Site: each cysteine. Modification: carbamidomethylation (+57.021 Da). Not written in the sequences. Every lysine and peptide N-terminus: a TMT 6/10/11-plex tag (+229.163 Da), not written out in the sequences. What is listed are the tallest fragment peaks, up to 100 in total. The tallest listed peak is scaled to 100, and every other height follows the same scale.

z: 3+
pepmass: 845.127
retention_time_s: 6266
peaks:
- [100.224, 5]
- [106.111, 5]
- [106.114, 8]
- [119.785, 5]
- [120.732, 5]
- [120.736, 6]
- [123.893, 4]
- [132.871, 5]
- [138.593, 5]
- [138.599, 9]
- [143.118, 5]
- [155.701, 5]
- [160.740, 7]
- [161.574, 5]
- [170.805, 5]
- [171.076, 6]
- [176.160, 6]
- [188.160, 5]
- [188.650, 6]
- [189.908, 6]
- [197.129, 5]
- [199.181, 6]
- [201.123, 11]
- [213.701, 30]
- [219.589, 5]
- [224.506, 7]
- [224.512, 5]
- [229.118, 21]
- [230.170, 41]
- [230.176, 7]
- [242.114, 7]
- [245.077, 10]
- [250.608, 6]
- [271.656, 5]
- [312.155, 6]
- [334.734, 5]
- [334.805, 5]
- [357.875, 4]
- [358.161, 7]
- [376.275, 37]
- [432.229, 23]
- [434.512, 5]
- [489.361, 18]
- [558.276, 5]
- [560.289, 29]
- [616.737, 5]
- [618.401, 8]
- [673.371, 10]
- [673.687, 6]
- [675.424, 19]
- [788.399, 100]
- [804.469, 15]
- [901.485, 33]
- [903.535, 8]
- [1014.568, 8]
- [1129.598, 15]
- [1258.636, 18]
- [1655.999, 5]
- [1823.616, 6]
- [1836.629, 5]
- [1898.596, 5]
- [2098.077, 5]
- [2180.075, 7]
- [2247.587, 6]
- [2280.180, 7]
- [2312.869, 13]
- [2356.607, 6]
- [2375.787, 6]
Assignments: {"internal IS": 201.123, "internal LD": 229.118, "whole tag": 230.170, "internal DE": 245.077, "internal LDE": 358.161, "y1+": 376.275, "b2+": 432.229, "y2+": 489.361, "b3+": 560.289, "y3+": 618.401, "b4+": 673.371, "y4+": 675.424, "b5+": 788.399, "y5+": 804.469, "b6+": 901.485, "y6+": 903.535, "b7+": 1014.568, "b8+": 1129.598, "b9+": 1258.636}
Candidate sequences:
1) SDQLDILDEISTAVEGELK, 99%
Chemical formula: C104[13C]8H187N23[15N]2O40; Calculated mass: 2532.3576 Da; Cleavages seen: 14 of 18; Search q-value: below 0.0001; Taxon: Drosophila melanogaster; Precursor neutral mass: 2532.359 Da

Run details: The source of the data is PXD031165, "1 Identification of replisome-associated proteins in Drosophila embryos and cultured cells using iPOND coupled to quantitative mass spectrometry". Sample species: Drosophila melanogaster. Recorded for this sample: material: whole embryos; time: 3-5 h after egg laying (post-MZT); extract: iPOND streptavidin pull-down of EdU-labelled nascent chromatin; multiplexed conditions: EdU pulse and thymidine chase replicates. Cleavage enzyme: trypsin. Fragmented by HCD.